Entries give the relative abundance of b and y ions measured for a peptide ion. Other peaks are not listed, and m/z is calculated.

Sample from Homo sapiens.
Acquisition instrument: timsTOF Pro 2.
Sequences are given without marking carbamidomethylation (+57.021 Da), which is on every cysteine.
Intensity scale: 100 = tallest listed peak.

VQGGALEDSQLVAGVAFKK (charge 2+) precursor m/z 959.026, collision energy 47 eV
422.28 = 77% <y3>
493.31 = 64% <y4>
592.38 = 14% <y5>
649.40 = 61% <y6>
655.34 = 66% <b7>
720.44 = 48% <y7>
770.37 = 53% <b8>
819.51 = 71% <y8>
857.40 = 80% <b9>
932.59 = 69% <y9>
985.46 = 100% <b10>
1060.65 = 60% <y10>
1098.54 = 23% <b11>
1147.68 = 53% <y11>
1197.61 = 40% <b12>
1262.71 = 63% <y12>
1268.65 = 38% <b13>
1391.75 = 37% <y13>
1424.74 = 65% <b15>
1504.84 = 75% <y14>
1689.92 = 43% <y17>

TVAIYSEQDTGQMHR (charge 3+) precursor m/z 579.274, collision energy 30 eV
551.24 = 92% <y9 2+>
571.28 = 78% <y4>
594.76 = 100% <y10 2+>
676.29 = 68% <y11 2+>
729.35 = 48% <y6>
768.35 = 98% <y13 2+>
817.88 = 63% <y14 2+>
844.37 = 66% <y7>
972.43 = 64% <y8>
1101.47 = 57% <y9>
1188.51 = 49% <y10>
1351.57 = 89% <y11>

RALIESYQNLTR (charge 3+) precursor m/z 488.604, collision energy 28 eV
454.31 = 69% <b4>
503.29 = 58% <y4>
583.36 = 34% <b5>
631.35 = 60% <y5>
794.42 = 100% <y6>
833.45 = 49% <b7>
961.51 = 84% <b8>

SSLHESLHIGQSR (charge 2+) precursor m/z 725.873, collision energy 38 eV
425.21 = 84% <b4>
447.23 = 39% <y4>
554.26 = 100% <b5>
560.32 = 65% <y5>
697.37 = 72% <y6>
891.43 = 29% <b8>
897.49 = 51% <y8>
1004.52 = 49% <b9>
1026.53 = 35% <y9>

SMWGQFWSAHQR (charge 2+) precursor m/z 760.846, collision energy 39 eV
219.08 = 82% <b2>
405.16 = 95% <b3>
462.18 = 100% <b4>
511.27 = 82% <y4>
590.24 = 91% <b5>
598.31 = 74% <y5>
784.38 = 34% <y6>
931.45 = 67% <y7>
1010.42 = 43% <b8>
1059.51 = 60% <y8>
1116.53 = 63% <y9>
1302.61 = 61% <y10>

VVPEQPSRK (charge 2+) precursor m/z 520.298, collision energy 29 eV
390.25 = 60% <y3>
487.30 = 97% <y4>
615.36 = 32% <y5>
744.40 = 58% <y6>
841.45 = 100% <y7>
893.48 = 35% <b8>